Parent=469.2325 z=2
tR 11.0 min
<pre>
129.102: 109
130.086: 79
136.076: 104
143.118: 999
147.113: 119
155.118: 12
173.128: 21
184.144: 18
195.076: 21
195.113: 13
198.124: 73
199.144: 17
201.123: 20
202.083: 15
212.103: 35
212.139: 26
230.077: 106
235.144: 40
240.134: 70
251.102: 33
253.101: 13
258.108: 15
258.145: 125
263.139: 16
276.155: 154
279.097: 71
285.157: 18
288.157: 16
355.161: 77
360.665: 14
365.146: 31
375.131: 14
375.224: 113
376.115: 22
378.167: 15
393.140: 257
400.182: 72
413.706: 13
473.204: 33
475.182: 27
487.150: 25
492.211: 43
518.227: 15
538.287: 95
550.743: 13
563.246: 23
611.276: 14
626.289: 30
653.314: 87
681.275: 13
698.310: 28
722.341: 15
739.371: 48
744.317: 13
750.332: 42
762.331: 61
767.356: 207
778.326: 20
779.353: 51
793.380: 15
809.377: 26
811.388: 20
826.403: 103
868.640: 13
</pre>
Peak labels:
- y1, 147.113
- y2, 276.155
- y3, 375.224
- y4, 538.287
- y5, 653.314
- y6, 767.356
- b2, 285.157
- b3, 400.182
- b4, 563.246
- y1-H2O, 129.102
- y1-NH3, 130.086
- y2-H2O, 258.145
- y6-NH3, 750.332
- a1, 143.118
- internal ND-CO, 202.083
- internal ND, 230.077
- internal YV-CO, 235.144
- internal DY-CO, 251.102
- internal YV, 263.139
- internal DY, 279.097
- internal DYV, 378.167
- internal NDY, 393.140
- internal NDYV, 492.211
- imm. Y, 136.076
Interpretation: [Carbamidomethyl]-INDYVEK 90%
Modified residues: carbamidomethylation on the N-terminus
Formula: C41H64N10O15
Calculated monoisotopic mass: 936.4553 Da
Backbone bonds with an ion: 6 of 6
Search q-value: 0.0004
Neutral mass: 936.450 Da
Stretches of unproven order: none

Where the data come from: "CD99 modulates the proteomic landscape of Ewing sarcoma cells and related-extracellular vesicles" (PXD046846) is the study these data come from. Species: Homo sapiens. Sample details: strain: TC-71; material: extracellular vesicles from cell culture medium; health: Ewing sarcoma; medium: IMDM with 10% vesicle-depleted fetal bovine serum; time: 24 h conditioning; extract: RIPA lysate, tryptic digest. Proteins were digested with trypsin. Spectra were acquired on Q Exactive.